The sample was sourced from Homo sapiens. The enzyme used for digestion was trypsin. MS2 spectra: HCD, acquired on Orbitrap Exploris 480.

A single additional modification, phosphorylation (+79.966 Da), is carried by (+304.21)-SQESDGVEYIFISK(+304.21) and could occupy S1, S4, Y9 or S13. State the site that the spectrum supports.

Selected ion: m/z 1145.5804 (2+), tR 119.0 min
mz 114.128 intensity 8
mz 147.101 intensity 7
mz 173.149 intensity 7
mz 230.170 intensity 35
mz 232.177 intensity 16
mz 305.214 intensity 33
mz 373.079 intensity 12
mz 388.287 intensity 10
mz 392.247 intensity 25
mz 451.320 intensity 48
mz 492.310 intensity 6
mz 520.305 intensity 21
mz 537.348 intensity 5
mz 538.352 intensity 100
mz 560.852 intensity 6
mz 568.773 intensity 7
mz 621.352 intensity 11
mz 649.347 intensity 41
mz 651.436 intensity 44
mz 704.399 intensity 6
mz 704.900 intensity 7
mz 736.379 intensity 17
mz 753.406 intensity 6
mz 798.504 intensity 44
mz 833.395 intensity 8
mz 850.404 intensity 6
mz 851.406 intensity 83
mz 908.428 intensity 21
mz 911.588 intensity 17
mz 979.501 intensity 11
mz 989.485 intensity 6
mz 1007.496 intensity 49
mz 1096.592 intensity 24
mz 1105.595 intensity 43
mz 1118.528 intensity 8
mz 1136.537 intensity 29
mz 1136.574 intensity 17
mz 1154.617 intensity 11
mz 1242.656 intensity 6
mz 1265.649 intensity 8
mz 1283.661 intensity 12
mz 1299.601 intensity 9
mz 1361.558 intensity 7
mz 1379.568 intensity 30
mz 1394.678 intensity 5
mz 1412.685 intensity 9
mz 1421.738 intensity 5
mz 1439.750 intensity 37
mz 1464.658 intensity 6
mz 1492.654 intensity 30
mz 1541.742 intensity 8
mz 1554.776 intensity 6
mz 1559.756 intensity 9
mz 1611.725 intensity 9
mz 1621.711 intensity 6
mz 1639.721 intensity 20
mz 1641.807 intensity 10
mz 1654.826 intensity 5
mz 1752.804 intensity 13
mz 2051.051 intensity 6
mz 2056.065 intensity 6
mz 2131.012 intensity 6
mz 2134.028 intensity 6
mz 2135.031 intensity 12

Evidence: y2+ at 538.352, y3+ at 651.436 and y4+ at 798.504. Fits Y9. Does not fit S13. What is seen for b5+ at 851.406, b7+ at 1007.496 and y9+ at 1439.750 fits Y9 and does not fit S4. b3+ at 649.347, b5+ at 851.406 and b7+ at 1007.496 can be explained by Y9 but not by S1. The site is Y9: (+304.21)-SQESDGVEY(+79.97)IFISK(+304.21).

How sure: firm, 99%
Peak annotations: y1+ 451.320 | y2+ 538.352 | y3+ 651.436 | y4+ 798.504 | y5+ 911.588 | y6+ 1154.617 | y7+ 1283.661 | y9+ 1439.750 | y10+ 1554.776 | y11+ 1641.807 | b1+ 392.247 | b2+ 520.305 | b3+ 649.347 | b4+ 736.379 | b5+ 851.406 | b6+ 908.428 | b7+ 1007.496 | b8+ 1136.537 | b9+ 1379.568 | b10+ 1492.654 | b11+ 1639.721 | b12+ 1752.804 | y7-H2O+ 1265.649 | y9-H2O+ 1421.738 | b5-H2O+ 833.395 | b7-H2O+ 989.485 | b8-H2O+ 1118.528 | b9-H2O+ 1361.558 | b11-H2O+ 1621.711 | a2+ 492.310 | a3+ 621.352 | a7+ 979.501 | a10+ 1464.658 | a11+ 1611.725 | p-H3PO4++ 1096.592 | p-H2O++ 1136.574 | internal-EY(+79.97) 373.079 | cleaved tag 305.214